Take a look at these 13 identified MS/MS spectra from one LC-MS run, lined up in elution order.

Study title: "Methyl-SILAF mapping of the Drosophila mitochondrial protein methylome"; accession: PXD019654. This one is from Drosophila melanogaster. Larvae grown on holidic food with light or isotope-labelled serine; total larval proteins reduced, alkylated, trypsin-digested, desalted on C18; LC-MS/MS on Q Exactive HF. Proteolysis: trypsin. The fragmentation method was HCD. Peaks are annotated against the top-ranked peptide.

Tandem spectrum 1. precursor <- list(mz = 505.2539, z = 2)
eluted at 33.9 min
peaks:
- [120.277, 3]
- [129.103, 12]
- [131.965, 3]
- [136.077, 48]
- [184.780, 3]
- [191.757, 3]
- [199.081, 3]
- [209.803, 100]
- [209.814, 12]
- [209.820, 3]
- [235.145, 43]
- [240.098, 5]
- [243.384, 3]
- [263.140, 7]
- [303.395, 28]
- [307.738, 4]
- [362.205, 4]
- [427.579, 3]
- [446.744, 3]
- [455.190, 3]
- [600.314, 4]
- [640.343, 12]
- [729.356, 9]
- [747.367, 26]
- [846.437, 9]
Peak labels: 136.077: immonium Y | 235.145: a2 | 747.367: y6 | 129.103: y1-H2O | 846.437: y7 | 729.356: y6-H2O | 263.140: b2 | 362.205: y3 | 600.314: y5-H2O
Putative IDs:
1) YVEQQSQK (probable, 90%)
Chemical formula: C43H68N12O16; Mass error: +5.6 ppm; Matched intensity: 46%; Bond coverage: 3 of 7

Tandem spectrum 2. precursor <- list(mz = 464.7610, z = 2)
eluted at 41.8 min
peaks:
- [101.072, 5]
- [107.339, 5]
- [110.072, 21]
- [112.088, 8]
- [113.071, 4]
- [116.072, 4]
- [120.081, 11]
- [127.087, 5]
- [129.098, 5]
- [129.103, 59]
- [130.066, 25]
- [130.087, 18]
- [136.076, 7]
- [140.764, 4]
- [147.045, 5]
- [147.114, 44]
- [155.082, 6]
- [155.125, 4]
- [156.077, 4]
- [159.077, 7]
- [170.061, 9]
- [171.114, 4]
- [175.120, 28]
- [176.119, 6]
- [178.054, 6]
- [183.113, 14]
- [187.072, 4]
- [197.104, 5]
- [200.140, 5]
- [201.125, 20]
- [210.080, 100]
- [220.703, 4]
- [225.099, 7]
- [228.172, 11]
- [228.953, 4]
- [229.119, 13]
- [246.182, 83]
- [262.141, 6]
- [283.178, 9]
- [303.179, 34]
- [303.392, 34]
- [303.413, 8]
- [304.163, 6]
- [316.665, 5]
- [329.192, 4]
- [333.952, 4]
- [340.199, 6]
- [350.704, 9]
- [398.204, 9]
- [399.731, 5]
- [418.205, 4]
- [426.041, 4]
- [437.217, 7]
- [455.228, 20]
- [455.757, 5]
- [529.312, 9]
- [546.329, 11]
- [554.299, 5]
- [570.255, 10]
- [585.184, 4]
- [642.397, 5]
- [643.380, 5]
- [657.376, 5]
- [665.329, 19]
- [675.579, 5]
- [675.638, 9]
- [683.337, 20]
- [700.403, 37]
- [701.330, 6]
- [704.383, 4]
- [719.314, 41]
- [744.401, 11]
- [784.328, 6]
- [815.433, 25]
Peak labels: 246.182: y2 | 129.103: y1-H2O | 147.114: y1 | 700.403: y7 | 815.433: y8 | 683.337: b7 | 201.125: a2 | 665.329: b7-H2O | 130.087: y1-NH3 | 229.119: b2 | 546.329: y5 | 228.172: y2-H2O | 398.204: internal PGKD | 350.704: y7++ | 283.178: internal PGK | 340.199: internal GPGK | 455.757: precursor-H2O++ | 643.380: y6
Putative IDs:
1) LDGPGKDVK (secure, 99%)
Chemical formula: C40H69N11O14; Mass error: +5.3 ppm; Matched intensity: 41%; Bond coverage: 6 of 8
Another precursor seems to contribute: DASQTVGPR [z=2] - 175.120: y1 | 187.072: b2 | 329.192: y3 | 529.312: y5 | 657.376: y6 | 744.401: y7

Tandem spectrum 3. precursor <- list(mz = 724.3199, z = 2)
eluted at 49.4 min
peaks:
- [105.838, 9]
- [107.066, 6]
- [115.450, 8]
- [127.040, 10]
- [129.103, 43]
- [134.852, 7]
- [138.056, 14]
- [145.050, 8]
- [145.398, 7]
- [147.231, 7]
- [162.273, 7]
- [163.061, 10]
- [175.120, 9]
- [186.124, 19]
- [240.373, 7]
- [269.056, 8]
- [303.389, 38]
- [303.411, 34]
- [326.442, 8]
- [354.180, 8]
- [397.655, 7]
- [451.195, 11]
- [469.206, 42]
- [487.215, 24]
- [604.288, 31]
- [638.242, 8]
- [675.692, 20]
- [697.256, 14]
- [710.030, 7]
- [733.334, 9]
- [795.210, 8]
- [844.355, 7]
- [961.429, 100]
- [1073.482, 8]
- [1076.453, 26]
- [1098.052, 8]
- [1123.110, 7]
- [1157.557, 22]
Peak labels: 961.429: y8 | 469.206: b5-H2O | 604.288: y5 | 1076.453: y9 | 487.215: b5 | 186.124: internal GK | 175.120: y1 | 733.334: y6 | 354.180: b4-H2O | 844.355: b8
Putative IDs:
1) EGGKDPMEPTC(+57.02)AR (probable, 90%)
Chemical formula: C57H94N18O22S2; Mass error: +1.4 ppm; Matched intensity: 44%; Bond coverage: 5 of 12

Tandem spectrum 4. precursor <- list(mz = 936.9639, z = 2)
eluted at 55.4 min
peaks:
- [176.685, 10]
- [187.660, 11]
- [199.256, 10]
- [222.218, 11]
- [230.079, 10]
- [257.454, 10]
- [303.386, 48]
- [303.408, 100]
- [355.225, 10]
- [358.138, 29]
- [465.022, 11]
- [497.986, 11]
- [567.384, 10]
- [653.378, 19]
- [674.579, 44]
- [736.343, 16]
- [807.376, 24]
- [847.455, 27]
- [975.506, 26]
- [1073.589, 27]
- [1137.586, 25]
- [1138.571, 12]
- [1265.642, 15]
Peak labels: 358.138: b3 | 1137.586: y9 | 807.376: b7 | 653.378: y5 | 736.343: b6 | 1265.642: y10 | 230.079: b2
Putative IDs:
1) NDQIHQAEFHHQQIK (probable, 90%)
Chemical formula: C81H121N27O25; Mass error: +5.6 ppm; Matched intensity: 27%; Bond coverage: 6 of 14

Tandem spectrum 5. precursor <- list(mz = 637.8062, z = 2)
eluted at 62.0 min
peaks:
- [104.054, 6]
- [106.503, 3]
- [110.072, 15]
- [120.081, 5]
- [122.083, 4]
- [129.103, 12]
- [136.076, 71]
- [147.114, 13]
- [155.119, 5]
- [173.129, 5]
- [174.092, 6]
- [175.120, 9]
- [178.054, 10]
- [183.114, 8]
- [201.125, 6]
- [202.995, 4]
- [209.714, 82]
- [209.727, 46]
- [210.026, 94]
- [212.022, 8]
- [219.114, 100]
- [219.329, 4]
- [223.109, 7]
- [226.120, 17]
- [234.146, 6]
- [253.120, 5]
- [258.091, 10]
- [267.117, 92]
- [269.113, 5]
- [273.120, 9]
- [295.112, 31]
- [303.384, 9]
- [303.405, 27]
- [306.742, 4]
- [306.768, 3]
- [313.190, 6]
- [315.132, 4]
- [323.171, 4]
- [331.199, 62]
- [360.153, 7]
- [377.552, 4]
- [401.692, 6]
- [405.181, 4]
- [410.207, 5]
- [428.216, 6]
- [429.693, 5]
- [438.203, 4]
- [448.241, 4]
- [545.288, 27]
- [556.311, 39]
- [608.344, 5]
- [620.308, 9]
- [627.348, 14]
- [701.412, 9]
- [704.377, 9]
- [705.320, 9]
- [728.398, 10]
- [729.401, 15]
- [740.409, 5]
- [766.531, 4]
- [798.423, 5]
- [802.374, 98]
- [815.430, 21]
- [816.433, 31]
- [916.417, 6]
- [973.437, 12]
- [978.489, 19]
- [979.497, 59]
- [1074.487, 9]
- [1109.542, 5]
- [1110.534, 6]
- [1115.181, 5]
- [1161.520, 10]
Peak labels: 802.374: y6 | 545.288: y4 | 973.437: y8 | 1161.520: y10 | 1074.487: y9 | 705.320: y5 | 175.120: y1 | 183.114: b2-H2O | 201.125: b2 | 401.692: y6++ | 916.417: y7 | 173.129: a2
Putative IDs:
1) ISTGNPC(+57.02)PIC(+57.02)R (secure, 99%)
Chemical formula: C51H87N17O17S2; Mass error: +5.6 ppm; Matched intensity: 16%; Bond coverage: 8 of 10

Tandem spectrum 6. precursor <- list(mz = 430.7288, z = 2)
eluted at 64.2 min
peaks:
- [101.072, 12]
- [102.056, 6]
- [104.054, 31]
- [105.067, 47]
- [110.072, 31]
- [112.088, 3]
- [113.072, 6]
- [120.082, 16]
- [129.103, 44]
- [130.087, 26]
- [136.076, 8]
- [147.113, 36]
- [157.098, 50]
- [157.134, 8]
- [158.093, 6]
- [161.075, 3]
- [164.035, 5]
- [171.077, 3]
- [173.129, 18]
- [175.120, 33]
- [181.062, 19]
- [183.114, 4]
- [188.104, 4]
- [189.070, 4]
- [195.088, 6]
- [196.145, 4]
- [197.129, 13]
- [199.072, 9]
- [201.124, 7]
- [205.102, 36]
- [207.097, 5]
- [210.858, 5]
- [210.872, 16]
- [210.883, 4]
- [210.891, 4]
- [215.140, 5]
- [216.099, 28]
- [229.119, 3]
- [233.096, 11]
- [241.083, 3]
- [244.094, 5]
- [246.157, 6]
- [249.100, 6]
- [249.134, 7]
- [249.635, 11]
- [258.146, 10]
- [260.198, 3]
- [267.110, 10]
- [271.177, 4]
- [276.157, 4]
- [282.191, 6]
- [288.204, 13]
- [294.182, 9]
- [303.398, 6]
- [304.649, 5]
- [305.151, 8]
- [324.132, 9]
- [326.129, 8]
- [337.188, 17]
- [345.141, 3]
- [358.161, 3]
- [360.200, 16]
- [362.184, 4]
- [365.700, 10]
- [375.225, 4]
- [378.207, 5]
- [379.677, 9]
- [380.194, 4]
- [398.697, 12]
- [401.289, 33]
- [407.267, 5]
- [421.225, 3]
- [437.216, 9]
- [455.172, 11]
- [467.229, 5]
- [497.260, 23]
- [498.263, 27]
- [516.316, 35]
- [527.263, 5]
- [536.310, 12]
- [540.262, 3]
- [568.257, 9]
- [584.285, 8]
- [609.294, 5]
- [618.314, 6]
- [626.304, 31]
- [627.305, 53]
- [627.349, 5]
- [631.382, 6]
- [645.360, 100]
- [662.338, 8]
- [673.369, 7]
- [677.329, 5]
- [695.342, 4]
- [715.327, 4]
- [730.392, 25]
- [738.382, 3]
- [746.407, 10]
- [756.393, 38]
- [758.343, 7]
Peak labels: 645.360: y5 | 756.393: y6-NH3 | 516.316: y4 | 175.120: y1 | 401.289: y3 | 216.099: b2 | 288.204: y2 | 101.072: immonium Q | 199.072: b2-NH3 | 102.056: immonium E | 158.093: y1-NH3 | 378.207: y6-H2O++ | 627.349: y5-H2O | 271.177: y2-NH3 | 188.104: a2 | 112.088: immonium R-NH3 | 345.141: b3 | 358.161: internal EDL
Putative IDs:
1) SQEDLLR (secure, 98%)
Chemical formula: C35H61N11O14; Mass error: +3.6 ppm; Matched intensity: 26%; Bond coverage: 5 of 6
Another precursor seems to contribute: MGHELFK [z=2] - 147.113: y1 | 189.070: b2 | 294.182: y2 | 326.129: b3 | 407.267: y3 | 455.172: b4 | 536.310: y4 | 568.257: b5 | 673.369: y5 | 715.327: b6 | 730.392: y6

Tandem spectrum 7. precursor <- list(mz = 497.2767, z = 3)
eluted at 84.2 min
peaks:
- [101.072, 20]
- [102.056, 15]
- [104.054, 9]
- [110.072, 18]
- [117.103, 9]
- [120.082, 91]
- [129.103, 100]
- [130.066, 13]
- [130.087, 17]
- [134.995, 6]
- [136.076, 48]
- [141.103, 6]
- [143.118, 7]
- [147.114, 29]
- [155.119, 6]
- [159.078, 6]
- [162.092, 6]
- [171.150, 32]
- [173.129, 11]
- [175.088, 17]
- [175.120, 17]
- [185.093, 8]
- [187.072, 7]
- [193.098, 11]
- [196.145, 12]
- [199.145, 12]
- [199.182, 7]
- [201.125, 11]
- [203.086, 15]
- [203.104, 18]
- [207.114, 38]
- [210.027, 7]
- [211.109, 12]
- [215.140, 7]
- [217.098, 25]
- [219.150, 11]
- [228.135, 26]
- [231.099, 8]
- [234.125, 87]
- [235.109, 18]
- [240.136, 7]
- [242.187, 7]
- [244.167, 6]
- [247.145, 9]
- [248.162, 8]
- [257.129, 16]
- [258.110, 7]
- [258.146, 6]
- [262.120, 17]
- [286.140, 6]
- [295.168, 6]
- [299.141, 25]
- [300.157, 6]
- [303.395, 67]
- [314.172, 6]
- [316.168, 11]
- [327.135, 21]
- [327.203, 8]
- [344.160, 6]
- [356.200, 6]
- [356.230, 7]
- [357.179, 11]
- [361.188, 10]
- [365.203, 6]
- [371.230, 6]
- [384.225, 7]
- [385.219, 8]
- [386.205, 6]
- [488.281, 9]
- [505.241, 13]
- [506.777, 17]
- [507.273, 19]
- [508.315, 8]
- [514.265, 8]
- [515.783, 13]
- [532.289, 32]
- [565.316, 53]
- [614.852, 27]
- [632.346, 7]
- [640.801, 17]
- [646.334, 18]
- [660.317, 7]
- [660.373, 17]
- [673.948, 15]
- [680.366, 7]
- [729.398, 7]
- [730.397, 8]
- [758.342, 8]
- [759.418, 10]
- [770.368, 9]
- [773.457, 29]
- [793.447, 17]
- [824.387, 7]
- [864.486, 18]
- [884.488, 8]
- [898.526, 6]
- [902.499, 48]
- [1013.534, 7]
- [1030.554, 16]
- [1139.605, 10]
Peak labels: 129.103: y1-H2O | 120.082: immonium F | 234.125: a2 | 565.316: y9++ | 902.499: y7 | 147.114: y1 | 773.457: y6 | 614.852: y10++ | 101.072: immonium Q | 507.273: y8-NH3++ | 262.120: b2 | 506.777: y8-H2O++ | 130.087: y1-NH3 | 660.373: y5 | 1030.554: y8 | 102.056: immonium E | 515.783: y8++ | 357.179: internal VQE | 361.188: b3 | 327.203: internal VVQ | 884.488: y7-H2O | 385.219: y3-H2O | 514.265: y4-H2O | 1013.534: y8-NH3 | 371.230: internal ELK | 258.146: y2-NH3 | 344.160: b3-NH3 | 386.205: y3-NH3
Putative IDs:
1) NFVVQELKEQQK (secure, 99%)
Chemical formula: C66H108N18O21; Mass error: +9.8 ppm; Matched intensity: 43%; Bond coverage: 7 of 11

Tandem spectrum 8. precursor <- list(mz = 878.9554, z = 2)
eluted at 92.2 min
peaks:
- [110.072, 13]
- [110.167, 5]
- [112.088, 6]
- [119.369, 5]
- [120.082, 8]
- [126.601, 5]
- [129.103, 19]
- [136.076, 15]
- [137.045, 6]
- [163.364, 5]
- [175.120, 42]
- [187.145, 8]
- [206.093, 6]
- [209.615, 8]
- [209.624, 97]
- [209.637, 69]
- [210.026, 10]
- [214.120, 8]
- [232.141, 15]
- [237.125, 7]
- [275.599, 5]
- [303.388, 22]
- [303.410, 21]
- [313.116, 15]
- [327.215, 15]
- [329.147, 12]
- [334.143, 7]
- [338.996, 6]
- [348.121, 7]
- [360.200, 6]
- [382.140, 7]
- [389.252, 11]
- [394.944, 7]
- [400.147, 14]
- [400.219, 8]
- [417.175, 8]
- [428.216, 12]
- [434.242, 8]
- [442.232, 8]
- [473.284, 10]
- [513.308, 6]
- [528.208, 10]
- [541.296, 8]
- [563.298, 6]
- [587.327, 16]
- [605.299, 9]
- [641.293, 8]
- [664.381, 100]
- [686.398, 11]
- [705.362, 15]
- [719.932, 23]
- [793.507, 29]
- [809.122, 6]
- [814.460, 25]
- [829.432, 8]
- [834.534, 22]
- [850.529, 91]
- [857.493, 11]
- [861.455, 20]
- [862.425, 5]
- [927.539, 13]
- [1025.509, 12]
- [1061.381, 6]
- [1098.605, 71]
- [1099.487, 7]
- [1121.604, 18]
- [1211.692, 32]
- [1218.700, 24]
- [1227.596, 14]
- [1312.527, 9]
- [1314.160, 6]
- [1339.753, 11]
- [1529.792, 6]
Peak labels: 1098.605: y10 | 175.120: y1 | 1211.692: y11 | 814.460: y7 | 587.327: y5 | 313.116: b3-H2O | 232.141: y2 | 400.147: b4-H2O | 927.539: y8 | 686.398: y6 | 1339.753: y12 | 473.284: y4 | 528.208: b5-H2O | 641.293: b6-H2O | 417.175: internal SNSQ | 541.296: y10-NH3++ | 360.200: y3 | 112.088: immonium R-NH3
Putative IDs:
1) ESNSQIGNIQVNLQGR (secure, 99%)
Chemical formula: C71H121N25O27; Mass error: +5.6 ppm; Matched intensity: 26%; Bond coverage: 11 of 15

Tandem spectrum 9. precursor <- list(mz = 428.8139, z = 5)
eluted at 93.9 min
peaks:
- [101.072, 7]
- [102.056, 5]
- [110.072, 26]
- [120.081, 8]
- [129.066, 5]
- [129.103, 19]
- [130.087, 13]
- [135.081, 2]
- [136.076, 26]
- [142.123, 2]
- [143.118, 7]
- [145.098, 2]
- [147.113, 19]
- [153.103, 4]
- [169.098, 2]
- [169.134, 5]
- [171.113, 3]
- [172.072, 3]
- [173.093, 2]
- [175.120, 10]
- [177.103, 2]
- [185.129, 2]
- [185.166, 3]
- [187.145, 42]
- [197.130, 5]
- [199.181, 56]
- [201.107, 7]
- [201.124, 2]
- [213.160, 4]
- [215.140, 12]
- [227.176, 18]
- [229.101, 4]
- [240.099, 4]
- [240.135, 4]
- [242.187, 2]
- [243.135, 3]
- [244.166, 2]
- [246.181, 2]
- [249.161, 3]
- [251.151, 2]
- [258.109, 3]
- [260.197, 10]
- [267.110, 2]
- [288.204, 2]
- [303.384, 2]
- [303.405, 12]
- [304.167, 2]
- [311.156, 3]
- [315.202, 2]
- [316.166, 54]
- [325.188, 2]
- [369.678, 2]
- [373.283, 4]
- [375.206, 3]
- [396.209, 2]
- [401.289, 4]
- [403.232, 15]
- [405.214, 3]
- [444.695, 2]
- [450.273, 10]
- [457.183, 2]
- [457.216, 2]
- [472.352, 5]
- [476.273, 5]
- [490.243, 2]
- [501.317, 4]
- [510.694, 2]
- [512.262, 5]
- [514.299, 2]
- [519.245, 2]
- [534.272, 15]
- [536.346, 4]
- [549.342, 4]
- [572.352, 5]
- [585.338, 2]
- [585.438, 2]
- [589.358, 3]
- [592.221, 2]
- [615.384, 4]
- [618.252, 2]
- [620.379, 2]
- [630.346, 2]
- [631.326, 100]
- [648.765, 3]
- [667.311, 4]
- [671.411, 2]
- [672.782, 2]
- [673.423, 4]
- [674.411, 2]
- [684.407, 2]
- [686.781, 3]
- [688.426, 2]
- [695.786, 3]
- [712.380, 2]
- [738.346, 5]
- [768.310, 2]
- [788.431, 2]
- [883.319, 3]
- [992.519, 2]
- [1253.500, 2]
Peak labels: 187.145: y3++ | 136.076: immonium Y | 110.072: immonium H | 129.103: y1-H2O | 147.113: y1 | 130.087: y1-NH3 | 215.140: b2 | 260.197: y2 | 120.081: immonium F | 101.072: immonium Q | 102.056: immonium E | 197.130: b2-H2O | 373.283: y3 | 536.346: y4 | 788.431: y6 | 992.519: y8 | 519.245: y12+++ | 457.183: internal HGFD | 242.187: y2-H2O
Putative IDs:
1) TLEQIHEC(+57.02)HGFDHYLLK (secure, 99%)
Chemical formula: C96H142N26O28S; Mass error: +5.8 ppm; Matched intensity: 29%; Bond coverage: 8 of 16

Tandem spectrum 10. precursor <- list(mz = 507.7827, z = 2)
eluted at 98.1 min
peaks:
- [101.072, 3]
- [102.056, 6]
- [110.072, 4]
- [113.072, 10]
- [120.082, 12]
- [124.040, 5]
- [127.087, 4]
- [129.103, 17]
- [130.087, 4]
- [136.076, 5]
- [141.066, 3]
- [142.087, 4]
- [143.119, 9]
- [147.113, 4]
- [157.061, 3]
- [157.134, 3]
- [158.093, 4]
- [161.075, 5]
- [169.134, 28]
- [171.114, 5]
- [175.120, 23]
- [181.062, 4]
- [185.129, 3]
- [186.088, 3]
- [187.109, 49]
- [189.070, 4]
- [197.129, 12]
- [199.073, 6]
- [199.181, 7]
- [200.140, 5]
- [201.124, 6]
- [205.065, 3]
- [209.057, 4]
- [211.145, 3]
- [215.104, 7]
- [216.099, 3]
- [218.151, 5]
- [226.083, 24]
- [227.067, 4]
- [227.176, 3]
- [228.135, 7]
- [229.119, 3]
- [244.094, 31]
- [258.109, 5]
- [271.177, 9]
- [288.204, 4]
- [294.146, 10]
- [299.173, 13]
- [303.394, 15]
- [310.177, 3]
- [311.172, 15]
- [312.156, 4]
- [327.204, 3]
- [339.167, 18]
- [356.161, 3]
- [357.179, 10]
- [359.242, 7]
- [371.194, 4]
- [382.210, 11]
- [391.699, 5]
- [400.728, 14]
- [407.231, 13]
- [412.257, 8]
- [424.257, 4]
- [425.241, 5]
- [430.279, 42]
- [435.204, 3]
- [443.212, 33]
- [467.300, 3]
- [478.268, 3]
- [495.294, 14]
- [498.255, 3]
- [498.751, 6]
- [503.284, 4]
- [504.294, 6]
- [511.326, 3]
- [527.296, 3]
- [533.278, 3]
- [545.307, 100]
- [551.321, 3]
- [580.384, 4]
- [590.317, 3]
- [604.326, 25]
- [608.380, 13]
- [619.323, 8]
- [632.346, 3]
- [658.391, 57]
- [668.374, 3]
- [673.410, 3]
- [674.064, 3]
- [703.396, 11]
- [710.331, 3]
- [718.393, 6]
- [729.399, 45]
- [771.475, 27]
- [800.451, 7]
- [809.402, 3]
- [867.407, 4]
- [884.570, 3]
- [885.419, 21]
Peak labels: 545.307: y5 | 658.391: y6 | 430.279: y4 | 244.094: b2 | 771.475: y7 | 226.083: b2-H2O | 175.120: y1 | 339.167: b3-H2O | 357.179: b3 | 271.177: y2-NH3 | 359.242: y3 | 102.056: a1 | 258.109: internal DAA | 288.204: y2 | 227.067: b2-NH3 | 158.093: y1-NH3 | 371.194: internal IDAA | 710.331: b7-NH3 | 527.296: y5-H2O | 216.099: a2
Putative IDs:
1) ENLIDAAIR (secure, 99%)
Chemical formula: C43H75N13O15; Mass error: +0.3 ppm; Matched intensity: 38%; Bond coverage: 7 of 8

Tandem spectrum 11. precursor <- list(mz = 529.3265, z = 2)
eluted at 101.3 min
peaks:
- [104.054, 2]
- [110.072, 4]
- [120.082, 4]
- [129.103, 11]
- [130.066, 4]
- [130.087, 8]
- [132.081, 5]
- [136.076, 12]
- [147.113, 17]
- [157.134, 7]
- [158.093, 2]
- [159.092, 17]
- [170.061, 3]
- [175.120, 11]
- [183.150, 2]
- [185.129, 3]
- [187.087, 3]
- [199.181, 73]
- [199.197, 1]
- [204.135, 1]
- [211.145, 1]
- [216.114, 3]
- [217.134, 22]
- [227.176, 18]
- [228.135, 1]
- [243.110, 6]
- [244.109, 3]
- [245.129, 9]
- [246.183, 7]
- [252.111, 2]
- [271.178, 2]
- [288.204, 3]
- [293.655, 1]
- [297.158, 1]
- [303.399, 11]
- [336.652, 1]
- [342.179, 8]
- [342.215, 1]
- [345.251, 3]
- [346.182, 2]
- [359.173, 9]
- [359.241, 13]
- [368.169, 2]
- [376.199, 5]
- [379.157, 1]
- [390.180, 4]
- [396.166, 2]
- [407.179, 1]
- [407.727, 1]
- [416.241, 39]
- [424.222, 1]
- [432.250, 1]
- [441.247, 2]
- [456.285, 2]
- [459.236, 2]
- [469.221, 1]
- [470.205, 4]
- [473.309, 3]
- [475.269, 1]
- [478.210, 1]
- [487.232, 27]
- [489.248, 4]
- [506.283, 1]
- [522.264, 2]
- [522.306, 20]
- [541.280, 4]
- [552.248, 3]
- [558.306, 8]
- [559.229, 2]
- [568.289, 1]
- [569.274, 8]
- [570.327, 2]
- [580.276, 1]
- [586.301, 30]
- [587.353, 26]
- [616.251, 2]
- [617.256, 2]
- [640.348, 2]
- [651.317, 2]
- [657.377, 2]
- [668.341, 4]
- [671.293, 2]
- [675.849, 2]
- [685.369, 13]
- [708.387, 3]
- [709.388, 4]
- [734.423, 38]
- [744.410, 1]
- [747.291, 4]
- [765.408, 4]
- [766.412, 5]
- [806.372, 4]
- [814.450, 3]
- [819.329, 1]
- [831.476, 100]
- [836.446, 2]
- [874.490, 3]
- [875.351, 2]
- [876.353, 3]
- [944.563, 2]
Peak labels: 831.476: y7 | 199.181: a2 | 416.241: y7++ | 734.423: y6 | 586.301: internal PFNQV | 487.232: internal PFNQ | 587.353: y5 | 217.134: internal PF-CO | 227.176: b2 | 147.113: y1 | 685.369: internal PFNQVV | 129.103: y1-H2O | 359.173: internal PFN | 245.129: internal PF | 130.087: y1-NH3 | 342.179: internal NQV | 246.183: y2 | 243.110: internal NQ | 120.082: immonium F | 390.180: internal FNQ | 489.248: internal FNQV | 345.251: y3 | 473.309: y4 | 814.450: y7-NH3 | 944.563: y8 | 570.327: y5-NH3 | 441.247: internal NQVV | 456.285: y4-NH3 | 183.150: internal LP-CO | 407.727: y7-NH3++ | 211.145: internal LP | 228.135: internal QV
Putative IDs:
1) ILPFNQVVK (secure, 99%)
Chemical formula: C51H84N12O12; Mass error: +5.0 ppm; Matched intensity: 67%; Bond coverage: 8 of 8
Another precursor seems to contribute: GSNHYGMAGWYAIR [z=3] - 175.120: y1 | 288.204: y2 | 359.241: y3 | 396.166: b4 | 522.306: y4 | 559.229: b5 | 616.251: b6 | 708.387: y5 | 747.291: b7 | 765.408: y6 | 836.446: y7 | 875.351: b9

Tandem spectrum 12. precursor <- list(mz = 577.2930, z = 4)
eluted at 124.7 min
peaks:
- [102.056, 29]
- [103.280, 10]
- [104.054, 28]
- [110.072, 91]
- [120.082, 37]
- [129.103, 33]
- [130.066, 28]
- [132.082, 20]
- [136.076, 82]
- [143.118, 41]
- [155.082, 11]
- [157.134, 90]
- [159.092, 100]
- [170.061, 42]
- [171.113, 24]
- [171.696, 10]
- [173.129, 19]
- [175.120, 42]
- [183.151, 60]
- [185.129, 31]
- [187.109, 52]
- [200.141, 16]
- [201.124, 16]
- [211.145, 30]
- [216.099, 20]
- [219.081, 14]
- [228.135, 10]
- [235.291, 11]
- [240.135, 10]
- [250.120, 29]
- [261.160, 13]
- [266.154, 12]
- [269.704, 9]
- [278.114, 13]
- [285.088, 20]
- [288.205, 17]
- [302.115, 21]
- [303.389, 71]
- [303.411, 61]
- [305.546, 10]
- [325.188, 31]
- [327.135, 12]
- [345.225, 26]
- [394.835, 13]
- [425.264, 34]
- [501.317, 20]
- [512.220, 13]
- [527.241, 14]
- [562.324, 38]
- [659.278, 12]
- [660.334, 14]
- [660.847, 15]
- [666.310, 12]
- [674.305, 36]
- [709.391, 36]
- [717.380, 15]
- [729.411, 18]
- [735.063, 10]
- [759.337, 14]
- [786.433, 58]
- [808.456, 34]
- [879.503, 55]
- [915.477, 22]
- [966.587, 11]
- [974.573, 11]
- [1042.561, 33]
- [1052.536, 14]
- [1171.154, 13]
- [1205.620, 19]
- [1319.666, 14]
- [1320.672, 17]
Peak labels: 110.072: immonium H | 136.076: immonium Y | 879.503: y7 | 175.120: y1 | 562.324: y4 | 120.082: immonium F | 709.391: y5 | 425.264: y3 | 808.456: y6 | 1042.561: y8 | 325.188: internal PLN | 102.056: immonium E | 104.054: immonium M | 1205.620: y9 | 1320.672: y10 13C | 288.205: y2 | 219.081: b2 | 660.334: y10++ | 759.337: b7-H2O | 1319.666: y10 | 659.278: b6-NH3
Putative IDs:
1) MSLNTETPLNYYAVFHHLR (secure, 99%)
Chemical formula: C105H156N28O29S; Mass error: +5.0 ppm; Matched intensity: 35%; Bond coverage: 11 of 18

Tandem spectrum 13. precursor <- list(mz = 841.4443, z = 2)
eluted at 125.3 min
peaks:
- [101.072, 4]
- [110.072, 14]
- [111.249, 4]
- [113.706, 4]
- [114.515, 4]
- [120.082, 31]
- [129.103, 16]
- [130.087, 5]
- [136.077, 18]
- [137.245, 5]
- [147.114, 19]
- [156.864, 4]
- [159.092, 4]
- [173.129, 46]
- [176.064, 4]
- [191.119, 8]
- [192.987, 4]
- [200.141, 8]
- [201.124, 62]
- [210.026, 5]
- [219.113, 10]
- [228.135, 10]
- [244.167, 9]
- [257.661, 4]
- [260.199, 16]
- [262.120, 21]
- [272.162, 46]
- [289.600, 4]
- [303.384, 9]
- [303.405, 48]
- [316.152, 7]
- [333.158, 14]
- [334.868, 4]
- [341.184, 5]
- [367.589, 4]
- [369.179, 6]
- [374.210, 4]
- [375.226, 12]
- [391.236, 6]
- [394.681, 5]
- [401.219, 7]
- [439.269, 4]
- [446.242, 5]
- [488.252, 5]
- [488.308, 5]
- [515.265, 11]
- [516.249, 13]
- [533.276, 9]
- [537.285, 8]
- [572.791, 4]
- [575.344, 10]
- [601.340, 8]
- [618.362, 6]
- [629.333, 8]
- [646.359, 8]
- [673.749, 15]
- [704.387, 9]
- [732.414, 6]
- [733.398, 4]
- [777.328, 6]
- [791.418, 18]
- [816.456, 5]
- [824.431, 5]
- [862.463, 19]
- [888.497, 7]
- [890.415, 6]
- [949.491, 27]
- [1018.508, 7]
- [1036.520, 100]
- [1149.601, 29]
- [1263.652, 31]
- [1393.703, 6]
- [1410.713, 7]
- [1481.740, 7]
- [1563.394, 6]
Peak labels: 1036.520: y10 | 201.124: b2 | 272.162: b3 | 173.129: a2 | 1263.652: y12 | 120.082: immonium F | 1149.601: y11 | 949.491: y9 | 262.120: internal FN | 862.463: y8 | 147.114: y1 | 791.418: y7 | 260.199: y2 | 129.103: y1-H2O | 333.158: internal AFN | 516.249: b5-NH3 | 375.226: y3 | 515.265: b5-H2O | 575.344: y5 | 228.135: internal NI | 219.113: internal AF | 244.167: a3 | 704.387: y6 | 533.276: b5 | 629.333: b6-NH3 | 191.119: internal AF-CO | 646.359: b6 | 200.141: internal NI-CO | 1410.713: y13 | 1481.740: y14 | 401.219: b4-H2O | 1018.508: y10-H2O | 316.152: internal SLD | 618.362: a6 | 1393.703: y13-NH3 | 130.087: y1-NH3 | 446.242: internal LAFN | 488.308: y4 | 733.398: b7
Putative IDs:
1) SLAFNISSASESLDLK (secure, 99%)
Chemical formula: C73H120N18O27; Mass error: +10.1 ppm; Matched intensity: 73%; Bond coverage: 14 of 15